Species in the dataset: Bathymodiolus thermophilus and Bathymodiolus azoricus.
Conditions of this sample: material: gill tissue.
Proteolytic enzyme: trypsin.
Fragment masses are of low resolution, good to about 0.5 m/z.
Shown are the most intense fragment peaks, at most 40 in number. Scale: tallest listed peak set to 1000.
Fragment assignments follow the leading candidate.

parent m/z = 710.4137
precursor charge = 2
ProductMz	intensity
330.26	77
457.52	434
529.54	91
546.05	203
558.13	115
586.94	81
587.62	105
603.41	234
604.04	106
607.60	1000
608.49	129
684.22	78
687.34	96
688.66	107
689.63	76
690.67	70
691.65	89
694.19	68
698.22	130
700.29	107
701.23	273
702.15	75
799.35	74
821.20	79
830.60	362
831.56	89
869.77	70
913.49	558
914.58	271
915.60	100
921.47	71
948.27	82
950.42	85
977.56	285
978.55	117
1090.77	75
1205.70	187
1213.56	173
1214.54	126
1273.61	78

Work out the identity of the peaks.
- 529.54: y4
- 830.60: y7 +DSV
- 977.56: y8 +F
- 1090.77: y9 +L
- 546.05: y9++
- 1205.70: y10 +D
- 603.41: y10++
- 330.26: b3 +TID
- 1273.61: b11
- 687.34: b6-H2O
- 701.23: p-H2O++
- 831.56: y7 isotope
- 978.55: y8 isotope

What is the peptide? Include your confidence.
TIDLFDSVILRK, confident

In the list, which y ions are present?
y4, y7, y8, y9 and y10.